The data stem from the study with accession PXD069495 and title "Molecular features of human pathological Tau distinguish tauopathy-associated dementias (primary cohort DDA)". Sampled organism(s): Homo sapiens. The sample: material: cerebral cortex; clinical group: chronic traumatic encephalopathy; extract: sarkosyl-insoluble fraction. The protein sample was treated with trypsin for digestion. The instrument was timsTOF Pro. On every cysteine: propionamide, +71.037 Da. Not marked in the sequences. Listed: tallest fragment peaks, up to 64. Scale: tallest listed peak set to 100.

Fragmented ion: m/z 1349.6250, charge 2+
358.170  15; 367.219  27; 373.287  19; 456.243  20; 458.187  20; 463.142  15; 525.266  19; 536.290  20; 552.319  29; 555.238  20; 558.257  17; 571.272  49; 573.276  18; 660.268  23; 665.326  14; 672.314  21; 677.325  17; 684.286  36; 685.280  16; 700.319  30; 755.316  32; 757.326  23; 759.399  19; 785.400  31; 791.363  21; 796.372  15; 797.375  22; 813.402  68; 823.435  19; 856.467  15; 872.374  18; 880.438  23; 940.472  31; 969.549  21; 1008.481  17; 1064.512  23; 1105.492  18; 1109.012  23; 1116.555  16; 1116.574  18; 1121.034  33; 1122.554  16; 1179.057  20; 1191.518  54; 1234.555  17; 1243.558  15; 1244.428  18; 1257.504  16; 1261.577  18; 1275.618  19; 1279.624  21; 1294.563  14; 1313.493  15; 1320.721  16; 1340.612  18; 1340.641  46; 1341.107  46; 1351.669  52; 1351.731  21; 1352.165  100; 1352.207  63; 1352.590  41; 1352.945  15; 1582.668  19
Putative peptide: NVEDIELW[+3.9949]LYEVEGHLASDDYGK (40%)
Assignments:
358.170  15 [unknown]; 367.219  27 [unknown]; 373.287  19 [unknown]; 456.243  20 [unknown]; 458.187  20 [b4]; 463.142  15 [unknown]; 525.266  19 [unknown]; 536.290  20 [unknown]; 552.319  29 [unknown]; 555.238  20 [unknown]; 558.257  17 [unknown]; 571.272  49 [b5]; 573.276  18 [unknown]; 660.268  23 [unknown]; 665.326  14 [unknown]; 672.314  21 [a6]; 677.325  17 [unknown]; 684.286  36 [y6]; 685.280  16 [unknown]; 700.319  30 [b6]; 755.316  32 [y7]; 757.326  23 [unknown]; 759.399  19 [unknown]; 785.400  31 [a7]; 791.363  21 [unknown]; 796.372  15 [b7-NH3]; 797.375  22 [unknown]; 813.402  68 [b7]; 823.435  19 [unknown]; 856.467  15 [unknown]; 872.374  18 [unknown]; 880.438  23 [unknown]; 940.472  31 [unknown]; 969.549  21 [unknown]; 1008.481  17 [unknown]; 1064.512  23 [y18^2+]; 1105.492  18 [unknown]; 1109.012  23 [b19^2+]; 1116.555  16 [b9]; 1116.574  18 [unknown]; 1121.034  33 [y19^2+]; 1122.554  16 [unknown]; 1179.057  20 [unknown]; 1191.518  54 [y11]; 1234.555  17 [y21-NH3^2+]; 1243.558  15 [unknown]; 1244.428  18 [unknown]; 1257.504  16 [unknown]; 1261.577  18 [unknown]; 1275.618  19 [unknown]; 1279.624  21 [b10]; 1294.563  14 [unknown]; 1313.493  15 [unknown]; 1320.721  16 [unknown]; 1340.612  18 [precursor-H2O^2+]; 1340.641  46 [unknown]; 1341.107  46 [precursor-NH3^2+]; 1351.669  52 [unknown]; 1351.731  21 [unknown]; 1352.165  100 [unknown]; 1352.207  63 [unknown]; 1352.590  41 [unknown]; 1352.945  15 [unknown]; 1582.668  19 [unknown]